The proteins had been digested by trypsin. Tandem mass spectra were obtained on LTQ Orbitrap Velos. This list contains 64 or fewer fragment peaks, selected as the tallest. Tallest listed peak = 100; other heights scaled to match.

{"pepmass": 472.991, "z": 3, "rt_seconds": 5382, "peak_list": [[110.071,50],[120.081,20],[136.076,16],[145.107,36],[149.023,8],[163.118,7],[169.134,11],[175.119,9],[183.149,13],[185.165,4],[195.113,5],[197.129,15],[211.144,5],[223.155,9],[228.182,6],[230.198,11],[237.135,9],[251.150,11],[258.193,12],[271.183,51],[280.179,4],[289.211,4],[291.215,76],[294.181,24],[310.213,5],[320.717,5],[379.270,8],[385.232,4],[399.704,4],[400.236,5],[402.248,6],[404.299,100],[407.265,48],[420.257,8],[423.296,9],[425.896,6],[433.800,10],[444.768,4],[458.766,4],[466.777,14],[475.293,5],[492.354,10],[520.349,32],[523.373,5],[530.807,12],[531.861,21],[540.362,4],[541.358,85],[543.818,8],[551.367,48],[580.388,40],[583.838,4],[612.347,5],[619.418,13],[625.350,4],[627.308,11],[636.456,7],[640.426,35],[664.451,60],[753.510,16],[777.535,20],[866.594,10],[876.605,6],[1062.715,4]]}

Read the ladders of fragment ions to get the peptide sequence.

For the precursor at m/z 472.991 in charge state 3+, the neutral mass is 1415.951 Da.

Beginning at water plus a proton (19.018), read the y ions from the C-terminus:
y1 291.215: +272.197 = K(+144.10)
y2 404.299: +113.084 = L/I
y3 541.358: +137.059 = H
y4 640.426: +99.068 = V
y5 753.510: +113.084 = L/I
y6 866.594: +113.084 = L/I
y8 1062.715: +196.121 = a gap that fits P + V (order open)
Last y -> MH+ (whole peptide): 354.24 = a gap that fits L/I + P, after taking off the terminal +144.10 (order open)

b series, read from the N-terminus, beginning at a proton (1.007):
b1 258.193: +257.186 = L/I with the terminal +144.10
b(n) 551.367: +293.174 = a gap that fits H + R (order open)
b(n) 664.451: +113.084 = L/I
b(n) 777.535: +113.084 = L/I
b(n) 876.605: +99.070 = V
From the last b ion to the whole peptide (MH+, less water): 522.34 = a gap that this step does not resolve

Across the two ladders, b 258.193 to the complement of y 1062.715: 97.06 = P

Result: [iTRAQ4plex]-LP<196.121>LLVHLK[iTRAQ4plex], incomplete where a mass is shown. Each L may be isoleucine.

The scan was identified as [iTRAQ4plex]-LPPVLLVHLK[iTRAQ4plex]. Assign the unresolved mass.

- PV: calculated 196.121, observed 196.121
Its calculated mass is 1415.947 Da, and the precursor gives 1415.951.

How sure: almost certain
Identified fragments: 110.071 (Imm-H) | 145.107 (intact tag) | 169.134 (PV-CO internal) | 195.113 (PP internal) | 197.129 (PV internal) | 223.155 (HL-CO internal) | 230.198 (a(1)+) | 237.135 (VH internal) | 251.150 (HL internal) | 258.193 (b(1)+) | 271.183 (y(3)++) | 291.215 (y(1)+) | 294.181 (PPV internal) | 310.213 (PVL internal) | 320.717 (y(4)++) | 404.299 (y(2)+) | 407.265 (PPVL internal) | 423.296 (PVLL internal) | 433.800 (y(6)++) | 520.349 (PPVLL internal) | 523.373 (a(4)+) | 531.861 (y(8)++) | 541.358 (y(3)+) | 551.367 (b(4)+) | 580.388 (y(9)++) | 619.418 (PPVLLV internal) | 636.456 (a(5)+) | 640.426 (y(4)+) | 664.451 (b(5)+) | 753.510 (y(5)+) | 777.535 (b(6)+) | 866.594 (y(6)+) | 876.605 (b(7)+) | 1062.715 (y(8)+)